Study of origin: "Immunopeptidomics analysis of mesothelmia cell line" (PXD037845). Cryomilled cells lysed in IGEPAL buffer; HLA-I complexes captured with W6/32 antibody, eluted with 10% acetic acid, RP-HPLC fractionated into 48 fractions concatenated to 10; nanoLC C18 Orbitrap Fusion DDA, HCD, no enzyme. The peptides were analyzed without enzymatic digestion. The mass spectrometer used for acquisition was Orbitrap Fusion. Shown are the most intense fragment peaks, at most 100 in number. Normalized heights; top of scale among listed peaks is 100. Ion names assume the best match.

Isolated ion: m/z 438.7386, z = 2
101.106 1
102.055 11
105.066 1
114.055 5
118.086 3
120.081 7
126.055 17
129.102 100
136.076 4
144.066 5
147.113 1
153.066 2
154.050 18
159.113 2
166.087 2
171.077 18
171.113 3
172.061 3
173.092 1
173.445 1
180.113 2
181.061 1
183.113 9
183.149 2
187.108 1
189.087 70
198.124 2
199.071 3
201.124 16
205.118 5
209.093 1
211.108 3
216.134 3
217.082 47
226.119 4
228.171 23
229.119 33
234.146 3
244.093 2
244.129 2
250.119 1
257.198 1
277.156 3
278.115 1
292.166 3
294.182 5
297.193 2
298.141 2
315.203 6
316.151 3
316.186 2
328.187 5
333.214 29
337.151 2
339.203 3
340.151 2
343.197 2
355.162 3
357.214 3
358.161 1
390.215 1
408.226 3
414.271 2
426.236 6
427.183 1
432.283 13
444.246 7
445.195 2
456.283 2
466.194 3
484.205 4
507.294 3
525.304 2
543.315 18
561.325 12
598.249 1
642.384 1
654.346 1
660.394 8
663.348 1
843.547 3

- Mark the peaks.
  118.086 y1; 205.118 y2; 333.214 y3; 432.283 y4; 561.325 y5; 660.394 y6; 217.082 b2; 316.151 b3; 445.195 b4; 187.108 y2-H2O; 315.203 y3-H2O; 316.186 y3-NH3; 414.271 y4-H2O; 543.315 y5-H2O; 642.384 y6-H2O; 199.071 b2-H2O; 298.141 b3-H2O; 427.183 b4-H2O; 654.346 b6-H2O; 189.087 a2; 328.187 int. VEV; 339.203 int. EVK-H2O; 340.151 int. EVE-H2O; 357.214 int. EVK; 358.161 int. EVE; 444.246 int. EVKS; 456.283 int. VEVK; 101.106 immonium K; 102.055 immonium E

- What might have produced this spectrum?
  SEVEVKSV
Conf.: 99%